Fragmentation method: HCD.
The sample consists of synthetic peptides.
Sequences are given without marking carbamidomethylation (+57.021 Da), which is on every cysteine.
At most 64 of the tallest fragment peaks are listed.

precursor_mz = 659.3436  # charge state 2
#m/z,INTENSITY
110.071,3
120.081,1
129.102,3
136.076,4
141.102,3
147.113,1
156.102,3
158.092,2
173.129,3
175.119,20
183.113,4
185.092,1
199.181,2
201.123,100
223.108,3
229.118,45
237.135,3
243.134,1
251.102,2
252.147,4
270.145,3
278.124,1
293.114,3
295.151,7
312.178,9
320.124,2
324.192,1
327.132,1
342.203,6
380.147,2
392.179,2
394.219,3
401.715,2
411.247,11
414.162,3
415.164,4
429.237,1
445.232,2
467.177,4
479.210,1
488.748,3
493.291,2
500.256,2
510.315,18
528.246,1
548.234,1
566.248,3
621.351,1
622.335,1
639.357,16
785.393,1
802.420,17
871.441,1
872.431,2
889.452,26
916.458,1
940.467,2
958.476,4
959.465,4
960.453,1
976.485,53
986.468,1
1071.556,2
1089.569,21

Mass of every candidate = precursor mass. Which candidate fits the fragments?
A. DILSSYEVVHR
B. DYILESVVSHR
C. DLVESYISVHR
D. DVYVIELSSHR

A

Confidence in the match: very high, 99%
Peak labels: 110.07 Imm-H | 136.08 Imm-Y | 158.09 y1-17 | 175.12 y1 | 201.12 a2 | 223.11 int. SY-28 | 229.12 b2 | 237.14 int. VH | 251.10 int. SY | 293.11 int. YE | 295.15 y2-17 | 312.18 y2 | 324.19 b3-18 | 342.20 b3 | 380.15 int. SYE | 392.18 int. YEV | 394.22 y3-17 | 401.72 y6^2 | 411.25 y3 | 429.24 b4 | 445.23 y7^2 | 467.18 int. SSYE | 479.21 int. SYEV | 488.75 y8^2 | 493.29 y4-17 | 510.32 y4 | 621.35 y5-18 | 622.34 y5-17 | 639.36 y5 | 785.39 y6-17 | 802.42 y6 | 871.44 y7-18 | 872.43 y7-17 | 889.45 y7 | 958.48 y8-18 | 959.47 y8-17 | 976.49 y8 | 1071.56 y9-18 | 1089.57 y9